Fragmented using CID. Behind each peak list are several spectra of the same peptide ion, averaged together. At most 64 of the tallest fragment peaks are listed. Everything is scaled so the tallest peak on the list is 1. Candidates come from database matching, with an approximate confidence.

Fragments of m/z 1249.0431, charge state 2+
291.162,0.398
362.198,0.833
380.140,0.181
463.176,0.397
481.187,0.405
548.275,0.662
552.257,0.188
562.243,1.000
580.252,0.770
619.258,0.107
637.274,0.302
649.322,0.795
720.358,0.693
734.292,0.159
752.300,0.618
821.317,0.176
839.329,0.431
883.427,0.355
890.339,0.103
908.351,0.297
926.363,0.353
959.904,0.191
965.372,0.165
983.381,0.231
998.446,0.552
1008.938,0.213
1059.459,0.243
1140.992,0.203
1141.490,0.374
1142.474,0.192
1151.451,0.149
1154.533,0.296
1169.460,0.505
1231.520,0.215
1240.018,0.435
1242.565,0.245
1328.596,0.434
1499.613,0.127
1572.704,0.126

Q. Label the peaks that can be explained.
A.
291.162	y(3)
362.198	y(4)
380.140	b(3)
463.176	b(4)-H2O
481.187	b(4)
548.275	y(5)
552.257	a(5)
562.243	b(5)-H2O
580.252	b(5)
619.258	b(6)-H2O
637.274	b(6)
649.322	y(6)
720.358	y(7)
734.292	b(7)-H2O
752.300	b(7)
821.317	b(8)-H2O
839.329	b(8)
883.427	y(8)
908.351	b(9)-H2O
926.363	b(9)
965.372	b(10)-H2O
983.381	b(10)
998.446	y(9)
1008.938	y(20)(2+)
1059.459	y(21)(2+)
1140.992	y(22)(2+)
1141.490	y(22)(2+) M+1
1151.451	b(11)-H2O
1154.533	y(11)
1169.460	b(11)
1240.018	p-H2O(2+)
1328.596	y(13)
1499.613	b(15)

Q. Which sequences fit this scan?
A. TDYTVGDSSGWSSGVDYATWASGK
Certainty: firm, 99%
Other candidates: nothing close

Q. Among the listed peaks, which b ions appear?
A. b3, b4, b5, b6, b7, b8, b9, b10, b11 and b15.

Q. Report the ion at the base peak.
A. The ion b(5)-H2O gives the peak at m/z 562.243; it corresponds to the first 5 residues (TDYTV), charge 1+ after loss of water.